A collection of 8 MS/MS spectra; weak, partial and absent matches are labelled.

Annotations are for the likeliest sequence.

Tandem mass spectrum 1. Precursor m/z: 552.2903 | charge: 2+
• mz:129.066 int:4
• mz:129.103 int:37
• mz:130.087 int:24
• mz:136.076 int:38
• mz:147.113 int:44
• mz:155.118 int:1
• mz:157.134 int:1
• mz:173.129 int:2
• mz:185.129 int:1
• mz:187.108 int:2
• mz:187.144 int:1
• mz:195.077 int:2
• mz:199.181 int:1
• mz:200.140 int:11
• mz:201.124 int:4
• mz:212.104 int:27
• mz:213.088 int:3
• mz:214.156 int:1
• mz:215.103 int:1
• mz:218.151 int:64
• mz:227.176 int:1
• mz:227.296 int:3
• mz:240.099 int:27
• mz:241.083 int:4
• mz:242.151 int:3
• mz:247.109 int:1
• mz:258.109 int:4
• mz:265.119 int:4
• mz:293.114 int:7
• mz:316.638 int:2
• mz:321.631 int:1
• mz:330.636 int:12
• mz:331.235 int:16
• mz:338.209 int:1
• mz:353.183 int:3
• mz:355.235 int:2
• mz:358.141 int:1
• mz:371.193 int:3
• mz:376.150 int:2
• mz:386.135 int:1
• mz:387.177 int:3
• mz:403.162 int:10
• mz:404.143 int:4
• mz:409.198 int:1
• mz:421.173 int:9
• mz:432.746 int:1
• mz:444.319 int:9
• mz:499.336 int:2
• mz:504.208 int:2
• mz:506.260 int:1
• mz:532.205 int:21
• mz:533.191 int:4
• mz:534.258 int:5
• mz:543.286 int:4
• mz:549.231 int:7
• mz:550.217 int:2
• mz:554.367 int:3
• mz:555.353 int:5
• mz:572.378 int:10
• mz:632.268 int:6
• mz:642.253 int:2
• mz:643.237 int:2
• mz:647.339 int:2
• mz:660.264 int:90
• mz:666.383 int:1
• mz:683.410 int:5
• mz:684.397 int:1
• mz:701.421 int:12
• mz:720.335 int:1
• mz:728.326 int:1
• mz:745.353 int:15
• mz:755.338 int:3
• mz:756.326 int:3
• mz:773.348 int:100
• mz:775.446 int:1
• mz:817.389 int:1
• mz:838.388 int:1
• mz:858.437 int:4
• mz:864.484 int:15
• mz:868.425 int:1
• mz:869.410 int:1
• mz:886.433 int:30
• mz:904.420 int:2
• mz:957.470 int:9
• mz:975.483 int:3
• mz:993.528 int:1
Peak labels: {"147.11": "y1 +K", "218.15": "y2 +A", "331.24": "y3 +I", "444.32": "y4 +L", "572.38": "y5 +Q", "701.42": "y6 +E", "864.48": "y7 +Y", "432.75": "y7(2+)", "240.10": "b2 +QE(-h2o)", "403.16": "b3 +Y", "532.21": "b4 +E", "660.26": "b5 +Q", "773.35": "b6 +L", "886.43": "b7 +I", "957.47": "b8 +A", "129.10": "y1-H2O", "130.09": "y1-NH3", "200.14": "y2-H2O", "201.12": "y2-NH3", "555.35": "y5-NH3", "683.41": "y6-H2O", "684.40": "y6-NH3", "386.14": "b3-NH3", "642.25": "b5-H2O", "643.24": "b5-NH3", "755.34": "b6-H2O", "756.33": "b6-NH3", "868.43": "b7-H2O", "869.41": "b7-NH3", "212.10": "a2", "504.21": "a4", "632.27": "a5", "745.35": "a6", "858.44": "a7", "543.29": "p-H2O(2+)", "157.13": "internal-IA-CO", "185.13": "internal-IA", "199.18": "internal-LI-CO", "214.16": "internal-QL-CO", "227.18": "internal-LI", "242.15": "internal-QL", "258.11": "internal-EQ", "265.12": "internal-YE-CO", "293.11": "internal-YE", "353.18": "internal-EQL-H2O", "355.24": "internal-QLI", "371.19": "internal-EQL", "404.14": "internal-E(-h2o)YE", "421.17": "internal-YEQ", "534.26": "internal-YEQL", "136.08": "imm. Y"}
Peptide call: QE(-h2o)YEQLIAK [0.80] or QEYE(-h2o)QLIAK [0.05]

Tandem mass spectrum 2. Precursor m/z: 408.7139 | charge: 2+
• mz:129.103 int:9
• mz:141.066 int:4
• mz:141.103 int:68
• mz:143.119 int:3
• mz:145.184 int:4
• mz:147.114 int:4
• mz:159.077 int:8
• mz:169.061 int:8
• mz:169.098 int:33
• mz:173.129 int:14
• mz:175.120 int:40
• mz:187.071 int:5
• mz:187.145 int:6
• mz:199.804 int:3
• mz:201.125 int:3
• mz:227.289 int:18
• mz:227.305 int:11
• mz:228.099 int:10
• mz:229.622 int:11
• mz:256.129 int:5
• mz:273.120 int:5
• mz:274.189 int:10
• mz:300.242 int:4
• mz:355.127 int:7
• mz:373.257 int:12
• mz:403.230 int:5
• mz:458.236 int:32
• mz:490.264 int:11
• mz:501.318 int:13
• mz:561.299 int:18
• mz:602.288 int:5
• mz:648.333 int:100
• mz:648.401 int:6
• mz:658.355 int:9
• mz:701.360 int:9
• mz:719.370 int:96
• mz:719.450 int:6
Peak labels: {"175.12": "y1 +R", "403.23": "y3 +LD", "490.26": "y4 +S", "561.30": "y5 +A", "648.33": "y6 +S", "719.37": "y7 +A", "169.10": "b2 +PA", "256.13": "b3 +S", "273.12": "y2-NH3", "701.36": "y7-H2O", "141.10": "a2", "141.07": "internal-AS-H2O", "159.08": "internal-AS", "173.13": "internal-SL-CO", "201.13": "internal-SL"}
Peptide call: PASASLDR [0.99]
Calculated monoisotopic mass: 815.4137 Da | Bond coverage: 6 of 7 | Residues the ladder does not order: L6-D7

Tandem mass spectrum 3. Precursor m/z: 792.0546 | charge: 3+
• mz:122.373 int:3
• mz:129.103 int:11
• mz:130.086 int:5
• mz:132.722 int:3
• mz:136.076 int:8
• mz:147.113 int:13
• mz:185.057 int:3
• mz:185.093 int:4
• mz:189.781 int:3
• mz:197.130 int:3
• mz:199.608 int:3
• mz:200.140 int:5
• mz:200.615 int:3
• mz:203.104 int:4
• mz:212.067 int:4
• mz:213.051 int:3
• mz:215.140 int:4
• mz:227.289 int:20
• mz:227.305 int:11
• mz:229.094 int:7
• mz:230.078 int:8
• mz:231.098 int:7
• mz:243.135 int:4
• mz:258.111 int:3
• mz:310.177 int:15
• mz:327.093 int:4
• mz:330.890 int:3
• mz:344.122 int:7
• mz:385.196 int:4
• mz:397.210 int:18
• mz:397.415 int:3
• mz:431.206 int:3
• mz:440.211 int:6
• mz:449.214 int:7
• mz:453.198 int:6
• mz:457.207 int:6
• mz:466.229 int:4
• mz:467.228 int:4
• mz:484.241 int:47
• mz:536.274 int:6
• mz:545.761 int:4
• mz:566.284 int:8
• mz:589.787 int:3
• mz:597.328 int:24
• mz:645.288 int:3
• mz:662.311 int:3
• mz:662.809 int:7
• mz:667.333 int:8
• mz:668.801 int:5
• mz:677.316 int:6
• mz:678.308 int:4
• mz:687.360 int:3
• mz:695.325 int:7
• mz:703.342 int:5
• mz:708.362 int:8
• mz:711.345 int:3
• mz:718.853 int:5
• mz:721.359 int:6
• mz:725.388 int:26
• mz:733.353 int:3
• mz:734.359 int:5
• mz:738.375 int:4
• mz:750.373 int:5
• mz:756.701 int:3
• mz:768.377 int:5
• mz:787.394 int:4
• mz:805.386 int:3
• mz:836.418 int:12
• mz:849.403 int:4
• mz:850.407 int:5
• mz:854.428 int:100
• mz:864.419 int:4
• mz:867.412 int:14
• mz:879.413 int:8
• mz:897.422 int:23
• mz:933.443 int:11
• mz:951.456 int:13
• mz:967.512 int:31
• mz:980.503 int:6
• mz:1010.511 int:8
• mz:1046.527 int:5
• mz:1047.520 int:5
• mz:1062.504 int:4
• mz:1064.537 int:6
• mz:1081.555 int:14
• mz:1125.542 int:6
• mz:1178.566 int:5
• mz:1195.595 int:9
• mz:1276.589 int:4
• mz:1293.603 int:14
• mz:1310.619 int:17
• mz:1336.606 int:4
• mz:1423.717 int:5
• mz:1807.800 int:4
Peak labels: {"147.11": "y1 +K", "310.18": "y2 +Y", "397.21": "y3 +S", "484.24": "y4 +S", "597.33": "y5 +I", "725.39": "y6 +Q", "854.43": "y7 +E", "967.51": "y8 +I", "1081.56": "y9 +N", "1195.60": "y10 +N", "1310.62": "y11 +D", "1423.72": "y12 +I", "721.36": "b5", "951.46": "b7 +TE", "1064.54": "b8 +I", "1293.60": "b10 +DN", "129.10": "y1-H2O", "130.09": "y1-NH3", "466.23": "y4-H2O", "708.36": "y6-NH3", "836.42": "y7-H2O", "1178.57": "y10-NH3", "589.79": "y10-NH3(2+)", "805.39": "b6-NH3", "933.44": "b7-H2O", "467.23": "b7-H2O(2+)", "1046.53": "b8-H2O", "1047.52": "b8-NH3", "1276.59": "b10-NH3", "695.33": "b11-H2O(2+)", "185.09": "internal-TT-H2O", "197.13": "internal-LT-H2O", "203.10": "internal-TT", "215.14": "internal-LT", "229.09": "internal-NN", "230.08": "internal-DN", "231.10": "internal-TE", "243.14": "internal-EL", "258.11": "internal-EQ", "344.12": "internal-DNN", "457.21": "internal-IDNN", "136.08": "imm. Y"}
Peptide call: SK(hex)ELTTEIDNNIEQISSYK [0.90]
Calculated monoisotopic mass: 2373.1435 Da | Bond coverage: 13 of 18 | Residues the ladder does not order: S1-T5, T6-E7

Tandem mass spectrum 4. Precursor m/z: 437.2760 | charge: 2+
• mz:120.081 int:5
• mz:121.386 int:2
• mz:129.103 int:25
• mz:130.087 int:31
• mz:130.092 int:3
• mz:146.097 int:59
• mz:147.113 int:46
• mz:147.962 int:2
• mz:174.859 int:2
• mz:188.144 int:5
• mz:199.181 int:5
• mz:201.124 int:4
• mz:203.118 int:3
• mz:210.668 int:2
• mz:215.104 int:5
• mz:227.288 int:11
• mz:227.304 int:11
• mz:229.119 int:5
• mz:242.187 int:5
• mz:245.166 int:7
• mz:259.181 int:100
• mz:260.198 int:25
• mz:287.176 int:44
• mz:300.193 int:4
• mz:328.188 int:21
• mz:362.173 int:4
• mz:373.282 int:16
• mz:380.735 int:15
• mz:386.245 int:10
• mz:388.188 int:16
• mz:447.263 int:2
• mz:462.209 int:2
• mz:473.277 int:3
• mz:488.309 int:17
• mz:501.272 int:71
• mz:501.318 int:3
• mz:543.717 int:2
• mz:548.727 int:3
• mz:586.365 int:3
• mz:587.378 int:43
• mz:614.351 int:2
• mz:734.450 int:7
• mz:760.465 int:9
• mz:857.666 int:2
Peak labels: {"147.11": "y1 +K", "260.20": "y2 +L", "373.28": "y3 +I", "488.31": "y4 +D", "587.38": "y5 +V", "734.45": "y6 +F", "287.18": "b2 +(+26)-LF", "386.25": "b3 +V", "501.27": "b4 +D", "614.35": "b5 +I", "129.10": "y1-H2O", "130.09": "y1-NH3", "242.19": "y2-H2O", "259.18": "a2", "473.28": "a4", "586.37": "a5", "201.12": "internal-DI-CO", "215.10": "internal-VD", "229.12": "internal-DI", "328.19": "internal-VDI", "362.17": "internal-FVD", "120.08": "imm. F"}
Peptide call: (+26)-LFVDILK [0.85]
Calculated monoisotopic mass: 872.5371 Da | Bond coverage: 6 of 6 | Residues the ladder does not order: none

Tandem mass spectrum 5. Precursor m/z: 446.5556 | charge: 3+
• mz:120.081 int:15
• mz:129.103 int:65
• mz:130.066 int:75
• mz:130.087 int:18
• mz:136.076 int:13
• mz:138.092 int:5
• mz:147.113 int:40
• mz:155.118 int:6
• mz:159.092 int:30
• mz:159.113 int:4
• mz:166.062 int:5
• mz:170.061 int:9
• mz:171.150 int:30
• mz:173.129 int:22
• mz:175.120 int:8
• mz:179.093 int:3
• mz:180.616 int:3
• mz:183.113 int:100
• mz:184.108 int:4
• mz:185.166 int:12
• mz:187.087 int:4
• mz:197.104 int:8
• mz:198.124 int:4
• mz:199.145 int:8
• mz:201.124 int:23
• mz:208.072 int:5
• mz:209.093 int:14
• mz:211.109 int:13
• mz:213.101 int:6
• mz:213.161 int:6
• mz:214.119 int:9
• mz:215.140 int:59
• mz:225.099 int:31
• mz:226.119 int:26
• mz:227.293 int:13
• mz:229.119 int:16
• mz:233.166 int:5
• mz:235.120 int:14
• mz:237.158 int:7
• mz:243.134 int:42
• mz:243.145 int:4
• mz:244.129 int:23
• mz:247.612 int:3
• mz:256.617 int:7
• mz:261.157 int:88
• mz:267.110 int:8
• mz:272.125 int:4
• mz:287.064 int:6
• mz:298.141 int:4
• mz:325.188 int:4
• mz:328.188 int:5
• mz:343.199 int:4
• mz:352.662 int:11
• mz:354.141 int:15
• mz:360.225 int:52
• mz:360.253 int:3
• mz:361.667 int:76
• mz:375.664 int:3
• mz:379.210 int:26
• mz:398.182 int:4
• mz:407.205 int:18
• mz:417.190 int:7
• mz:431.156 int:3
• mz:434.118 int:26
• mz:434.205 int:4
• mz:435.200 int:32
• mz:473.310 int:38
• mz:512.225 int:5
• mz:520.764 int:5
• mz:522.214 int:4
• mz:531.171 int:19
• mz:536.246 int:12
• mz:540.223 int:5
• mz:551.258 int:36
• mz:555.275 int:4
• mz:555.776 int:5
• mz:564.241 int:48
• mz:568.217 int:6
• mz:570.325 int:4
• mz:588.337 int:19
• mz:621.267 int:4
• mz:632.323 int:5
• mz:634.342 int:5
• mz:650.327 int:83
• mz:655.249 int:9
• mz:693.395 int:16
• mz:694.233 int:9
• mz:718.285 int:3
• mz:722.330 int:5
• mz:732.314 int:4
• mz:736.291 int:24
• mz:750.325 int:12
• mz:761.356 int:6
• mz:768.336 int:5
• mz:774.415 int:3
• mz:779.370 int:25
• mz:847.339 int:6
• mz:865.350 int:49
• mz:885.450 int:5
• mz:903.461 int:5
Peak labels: {"147.11": "y1 +K", "261.16": "y2 +N", "360.23": "y3 +V", "180.62": "y3(2+)", "473.31": "y4 +L", "237.16": "y4(2+)", "588.34": "y5 +D", "774.42": "y6 +W", "903.46": "y7 +E", "520.76": "y8(2+) +H", "555.28": "y9(2+) +S(-h2o)", "229.12": "b2 +EV", "298.14": "b3 +S(-h2o)", "435.20": "b4 +H", "564.24": "b5 +E", "750.33": "b6 +W", "375.66": "b6(2+)", "865.35": "b7 +D", "129.10": "y1-H2O", "130.09": "y1-NH3", "243.15": "y2-H2O", "244.13": "y2-NH3", "343.20": "y3-NH3", "570.33": "y5-H2O", "885.45": "y7-H2O", "211.11": "b2-H2O", "417.19": "b4-H2O", "732.31": "b6-H2O", "847.34": "b7-H2O", "201.12": "a2", "407.21": "a4", "536.25": "a5", "722.33": "a6", "328.19": "internal-DLV", "431.16": "internal-EWD", "522.21": "internal-S(-h2o)HEW", "568.22": "internal-HEWD", "159.09": "imm. W", "555.78": "y9(2+)+i"}
Peptide call: EVS(-h2o)HEWDLVNK [0.90]
Calculated monoisotopic mass: 1336.6412 Da | Bond coverage: 9 of 10 | Residues the ladder does not order: E1-V2

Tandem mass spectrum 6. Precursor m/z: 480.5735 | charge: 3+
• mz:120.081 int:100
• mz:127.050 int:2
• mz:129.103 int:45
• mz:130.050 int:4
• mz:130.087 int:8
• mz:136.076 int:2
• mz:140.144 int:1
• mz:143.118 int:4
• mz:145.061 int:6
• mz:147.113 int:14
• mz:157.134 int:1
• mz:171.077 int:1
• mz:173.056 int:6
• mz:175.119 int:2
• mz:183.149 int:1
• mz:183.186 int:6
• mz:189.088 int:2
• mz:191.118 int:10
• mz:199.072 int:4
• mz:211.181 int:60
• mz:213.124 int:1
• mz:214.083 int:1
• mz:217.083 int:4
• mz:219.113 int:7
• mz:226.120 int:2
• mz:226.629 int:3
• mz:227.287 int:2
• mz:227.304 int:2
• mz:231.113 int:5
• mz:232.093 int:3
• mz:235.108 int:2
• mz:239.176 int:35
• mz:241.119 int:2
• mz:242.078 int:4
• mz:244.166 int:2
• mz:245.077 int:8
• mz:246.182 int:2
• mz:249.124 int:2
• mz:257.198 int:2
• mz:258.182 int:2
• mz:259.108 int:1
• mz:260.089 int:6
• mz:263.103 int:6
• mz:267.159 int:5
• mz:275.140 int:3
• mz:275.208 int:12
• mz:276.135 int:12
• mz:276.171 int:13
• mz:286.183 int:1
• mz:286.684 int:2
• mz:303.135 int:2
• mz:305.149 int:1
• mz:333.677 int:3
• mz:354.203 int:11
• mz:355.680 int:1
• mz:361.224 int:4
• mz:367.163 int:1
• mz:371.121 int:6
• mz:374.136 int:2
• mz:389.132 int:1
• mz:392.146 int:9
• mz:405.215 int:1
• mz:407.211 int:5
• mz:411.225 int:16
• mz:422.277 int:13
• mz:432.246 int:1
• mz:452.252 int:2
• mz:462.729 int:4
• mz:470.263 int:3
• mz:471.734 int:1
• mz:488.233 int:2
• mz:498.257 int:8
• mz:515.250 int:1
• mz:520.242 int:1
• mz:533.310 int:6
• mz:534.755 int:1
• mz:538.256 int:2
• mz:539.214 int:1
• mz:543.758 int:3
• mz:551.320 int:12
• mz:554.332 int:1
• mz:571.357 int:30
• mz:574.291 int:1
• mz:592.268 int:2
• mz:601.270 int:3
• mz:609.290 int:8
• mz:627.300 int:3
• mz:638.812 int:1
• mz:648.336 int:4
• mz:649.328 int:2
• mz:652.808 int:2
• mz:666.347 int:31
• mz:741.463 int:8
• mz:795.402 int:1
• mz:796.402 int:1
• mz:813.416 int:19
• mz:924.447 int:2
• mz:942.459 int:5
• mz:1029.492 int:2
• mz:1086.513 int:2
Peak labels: {"147.11": "y1 +K", "275.21": "y2 +K", "422.28": "y3 +F", "551.32": "y4 +E", "666.35": "y5 +D", "333.68": "y5(2+)", "813.42": "y6 +F", "407.21": "y6(2+)", "942.46": "y7 +E", "471.73": "y7(2+)", "1029.49": "y8 +S", "515.25": "y8(2+)", "1086.51": "y9 +G", "543.76": "y9(2+)", "601.27": "y10(2+) +D", "239.18": "b2 +(+26)-IV", "354.20": "b3 +D", "411.23": "b4 +G", "498.26": "b5 +S", "627.30": "b6 +E", "129.10": "y1-H2O", "130.09": "y1-NH3", "257.20": "y2-H2O", "258.18": "y2-NH3", "533.31": "y4-H2O", "267.16": "y4-H2O(2+)", "648.34": "y5-H2O", "795.40": "y6-H2O", "924.45": "y7-H2O", "462.73": "y7-H2O(2+)", "534.76": "y9-H2O(2+)", "592.27": "y10-H2O(2+)", "609.29": "b6-H2O", "211.18": "a2", "470.26": "a5", "127.05": "internal-GS-H2O", "145.06": "internal-GS", "173.06": "internal-DG", "189.09": "internal-SE-CO", "199.07": "internal-SE-H2O", "217.08": "internal-SE", "235.11": "internal-FD-CO", "242.08": "internal-DGS-H2O", "245.08": "internal-DE", "260.09": "internal-DGS", "263.10": "internal-FD", "276.17": "internal-FK", "374.14": "internal-EFD-H2O", "389.13": "internal-DGSE", "392.15": "internal-EFD", "405.22": "internal-EFK", "520.24": "internal-DEFK", "539.21": "internal-FDEF", "120.08": "imm. F", "796.40": "y6-H2O+i"}
Peptide call: (+26)-IVDGSEFDEFKK [0.90]
Calculated monoisotopic mass: 1438.6980 Da | Bond coverage: 10 of 11 | Residues the ladder does not order: I1-V2

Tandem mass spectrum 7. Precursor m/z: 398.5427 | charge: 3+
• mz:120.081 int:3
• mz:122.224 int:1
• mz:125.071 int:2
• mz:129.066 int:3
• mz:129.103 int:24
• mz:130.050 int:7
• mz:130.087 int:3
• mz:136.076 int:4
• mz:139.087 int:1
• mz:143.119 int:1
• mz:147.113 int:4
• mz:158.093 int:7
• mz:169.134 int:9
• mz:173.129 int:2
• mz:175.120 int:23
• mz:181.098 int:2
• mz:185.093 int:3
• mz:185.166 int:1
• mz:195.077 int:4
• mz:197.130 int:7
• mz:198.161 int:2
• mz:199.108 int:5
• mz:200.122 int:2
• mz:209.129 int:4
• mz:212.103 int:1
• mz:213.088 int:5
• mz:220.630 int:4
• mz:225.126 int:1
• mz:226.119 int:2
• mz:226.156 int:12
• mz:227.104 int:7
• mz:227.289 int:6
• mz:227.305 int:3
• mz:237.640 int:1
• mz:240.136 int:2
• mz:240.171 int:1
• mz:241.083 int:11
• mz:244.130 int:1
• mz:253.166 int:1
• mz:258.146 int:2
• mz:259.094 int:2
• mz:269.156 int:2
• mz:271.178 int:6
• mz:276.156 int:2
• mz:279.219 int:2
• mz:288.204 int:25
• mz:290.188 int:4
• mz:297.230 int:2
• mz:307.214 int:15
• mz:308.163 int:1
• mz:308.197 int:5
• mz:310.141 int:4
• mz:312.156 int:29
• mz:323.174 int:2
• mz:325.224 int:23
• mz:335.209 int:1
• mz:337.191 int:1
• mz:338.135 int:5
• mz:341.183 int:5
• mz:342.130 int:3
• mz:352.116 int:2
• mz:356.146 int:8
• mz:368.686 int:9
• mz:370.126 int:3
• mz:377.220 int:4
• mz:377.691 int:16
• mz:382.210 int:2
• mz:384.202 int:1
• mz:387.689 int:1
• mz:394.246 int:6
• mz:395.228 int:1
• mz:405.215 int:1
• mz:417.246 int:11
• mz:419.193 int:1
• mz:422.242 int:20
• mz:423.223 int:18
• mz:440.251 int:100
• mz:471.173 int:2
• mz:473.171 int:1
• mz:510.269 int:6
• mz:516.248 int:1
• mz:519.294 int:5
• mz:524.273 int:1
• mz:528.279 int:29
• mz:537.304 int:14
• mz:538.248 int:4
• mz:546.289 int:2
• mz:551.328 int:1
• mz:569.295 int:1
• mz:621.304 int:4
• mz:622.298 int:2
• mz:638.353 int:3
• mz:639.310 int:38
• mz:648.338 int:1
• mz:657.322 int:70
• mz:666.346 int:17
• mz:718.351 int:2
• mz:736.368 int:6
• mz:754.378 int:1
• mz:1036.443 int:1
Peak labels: {"175.12": "y1 +R", "288.20": "y2 +L", "200.12": "y3(2+) +E(-h2o)", "528.28": "y4 +E", "657.32": "y5 +E", "754.38": "y6 +P", "377.69": "y6(2+)", "226.16": "b2 +KP", "325.22": "b3 +V", "440.25": "b4 +D", "220.63": "b4(2+)", "537.30": "b5 +P", "269.16": "b5(2+)", "666.35": "b6 +E", "158.09": "y1-NH3", "271.18": "y2-NH3", "382.21": "y3-NH3", "510.27": "y4-H2O", "639.31": "y5-H2O", "736.37": "y6-H2O", "368.69": "y6-H2O(2+)", "209.13": "b2-NH3", "307.21": "b3-H2O", "308.20": "b3-NH3", "422.24": "b4-H2O", "423.22": "b4-NH3", "519.29": "b5-H2O", "648.34": "b6-H2O", "198.16": "a2", "297.23": "a3", "638.35": "a6", "169.13": "internal-PV-CO", "185.09": "internal-DP-CO", "197.13": "internal-PV", "199.11": "internal-PE-CO", "213.09": "internal-DP", "225.13": "internal-E(-h2o)L", "227.10": "internal-PE", "241.08": "internal-EE(-h2o)", "259.09": "internal-EE", "312.16": "internal-PVD", "338.14": "internal-PEE-H2O", "342.13": "internal-DPE", "352.12": "internal-EEE(-h2o)-H2O", "356.15": "internal-PEE", "370.13": "internal-EEE(-h2o)", "471.17": "internal-DPEE", "538.25": "internal-PVDPE"}
Peptide call: KPVDPEEE(-h2o)LR [0.50] or KPVDPEE(-h2o)ELR [0.35]

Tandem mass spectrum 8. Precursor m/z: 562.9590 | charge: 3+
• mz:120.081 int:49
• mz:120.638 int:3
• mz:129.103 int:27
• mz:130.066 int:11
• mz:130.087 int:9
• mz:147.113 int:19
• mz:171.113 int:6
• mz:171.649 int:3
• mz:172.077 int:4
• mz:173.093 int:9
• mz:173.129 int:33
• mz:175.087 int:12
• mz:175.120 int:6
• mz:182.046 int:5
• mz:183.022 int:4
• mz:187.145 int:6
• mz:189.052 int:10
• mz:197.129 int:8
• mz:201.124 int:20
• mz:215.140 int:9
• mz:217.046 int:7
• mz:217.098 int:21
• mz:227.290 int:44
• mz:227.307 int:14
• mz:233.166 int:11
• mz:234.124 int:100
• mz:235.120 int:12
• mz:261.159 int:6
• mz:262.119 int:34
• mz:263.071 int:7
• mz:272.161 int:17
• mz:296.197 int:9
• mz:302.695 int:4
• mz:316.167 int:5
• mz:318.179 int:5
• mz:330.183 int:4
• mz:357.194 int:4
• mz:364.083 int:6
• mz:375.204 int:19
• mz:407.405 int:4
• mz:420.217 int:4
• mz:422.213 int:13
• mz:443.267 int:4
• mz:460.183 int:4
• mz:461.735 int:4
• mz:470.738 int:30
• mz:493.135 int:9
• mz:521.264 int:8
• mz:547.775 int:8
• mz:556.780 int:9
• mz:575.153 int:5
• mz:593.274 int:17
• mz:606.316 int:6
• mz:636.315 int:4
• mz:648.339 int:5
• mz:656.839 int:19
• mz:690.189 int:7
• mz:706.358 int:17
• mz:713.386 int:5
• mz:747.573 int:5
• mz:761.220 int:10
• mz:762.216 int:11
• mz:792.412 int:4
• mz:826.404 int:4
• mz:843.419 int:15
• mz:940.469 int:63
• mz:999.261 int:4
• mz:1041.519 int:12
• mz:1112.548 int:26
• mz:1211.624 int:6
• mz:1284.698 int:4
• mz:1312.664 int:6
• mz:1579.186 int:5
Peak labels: {"147.11": "y1 +K", "261.16": "y2 +N", "318.18": "y3 +G", "593.27": "y6 +GSM", "706.36": "y7 +L", "843.42": "y8 +H", "422.21": "y8(2+)", "940.47": "y9 +P", "470.74": "y9(2+)", "1041.52": "y10 +T", "521.26": "y10(2+)", "1112.55": "y11 +A", "556.78": "y11(2+)", "1211.62": "y12 +V", "606.32": "y12(2+)", "1312.66": "y13 +T", "656.84": "y13(2+)", "713.39": "y14(2+) +I", "262.12": "b2 +NF", "375.20": "b3 +I", "129.10": "y1-H2O", "130.09": "y1-NH3", "461.74": "y9-H2O(2+)", "547.78": "y11-H2O(2+)", "357.19": "b3-H2O", "234.12": "a2", "171.11": "internal-VA", "173.09": "internal-AT", "173.13": "internal-TV-CO", "187.15": "internal-IT-CO", "197.13": "internal-IT-H2O", "201.12": "internal-TV", "215.14": "internal-IT", "235.12": "internal-PH", "272.16": "internal-TVA", "120.08": "imm. F"}
Peptide call: NFITVATPHLGSMGNK [0.99]
Calculated monoisotopic mass: 1685.8559 Da | Bond coverage: 12 of 15 | Residues the ladder does not order: N1-F2, G11-M13

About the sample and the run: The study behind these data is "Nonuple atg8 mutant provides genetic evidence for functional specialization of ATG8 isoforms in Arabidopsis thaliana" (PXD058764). Source organism: Arabidopsis thaliana. The sample: strain: Col-0; material: seedlings, 7-day-old; extract: streptavidin pull-down of biotinylated proteins, on-bead trypsin digest. Proteolytic enzyme: trypsin. For these measurements the instrument was Orbitrap Exploris 480 and fragmentation was done by HCD.